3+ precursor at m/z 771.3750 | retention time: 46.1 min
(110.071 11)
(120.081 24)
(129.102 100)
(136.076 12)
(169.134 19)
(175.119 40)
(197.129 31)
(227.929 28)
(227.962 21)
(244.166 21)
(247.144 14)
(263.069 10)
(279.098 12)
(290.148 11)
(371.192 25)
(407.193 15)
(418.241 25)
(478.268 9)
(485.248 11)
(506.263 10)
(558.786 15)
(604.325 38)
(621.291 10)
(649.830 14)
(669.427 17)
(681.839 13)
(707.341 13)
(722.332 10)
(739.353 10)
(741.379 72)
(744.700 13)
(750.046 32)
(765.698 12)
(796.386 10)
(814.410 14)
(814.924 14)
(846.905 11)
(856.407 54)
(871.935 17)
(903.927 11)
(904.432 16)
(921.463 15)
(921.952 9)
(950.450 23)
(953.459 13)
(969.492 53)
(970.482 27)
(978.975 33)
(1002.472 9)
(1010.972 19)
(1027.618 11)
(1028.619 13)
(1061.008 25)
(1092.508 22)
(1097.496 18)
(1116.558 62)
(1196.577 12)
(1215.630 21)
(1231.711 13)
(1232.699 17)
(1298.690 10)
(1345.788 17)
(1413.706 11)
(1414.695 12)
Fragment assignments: y1+ +R (175.12), y2+ +D (290.15), y3+ +K (418.24), y4+ +W (604.33), y5+ +H (741.38), y5++ (371.19), y6+ +D (856.41), y7+ +L (969.49), y7++ (485.25), y8+ +F (1116.56), y8++ (558.79), y9+ +V (1215.63), y10++ +M(ox) (681.84), y11++ +D (739.35), y14++ +DTL (903.93), y15++ +V (953.46), y16++ +D (1010.97), y17++ +Y (1092.51), b3+ +KYD (407.19), b4+ +V (506.26), b5+ +D (621.29), b6+ +T (722.33), b8+ +LD (950.45), b9+ +M(ox) (1097.50), y14-CH4SO++ (871.94), y15-CH4SO++ (921.46), y16-CH4SO++ (978.98), y16-NH3++ (1002.47), a4+ (478.27), p-NH3+++ (765.70), internal VF (247.14), internal DM(ox) (263.07), internal YD (279.10), H immonium (110.07), F immonium (120.08), Y immonium (136.08), y14++ 13C (904.43)
First choice: KYDVDTLDM(ox)VFLDHWKDR
Confidence: very high, 99%
Mods: oxidation on M9 | Elemental formula: C104H154N26O32S | Calculated monoisotopic mass: 2311.0943 Da | Precursor error: +3.8 ppm | Matched intensity: 60% | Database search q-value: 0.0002 | Neutral mass: 2311.103 Da

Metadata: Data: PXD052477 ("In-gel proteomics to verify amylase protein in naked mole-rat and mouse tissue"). Species listed for the study: Mus musculus and Heterocephalus glaber. Recorded for this sample: extract: in-gel tryptic digest. The protease here was trypsin. The mass spectrometer used was Orbitrap Exploris 480, with HCD as the fragmentation method.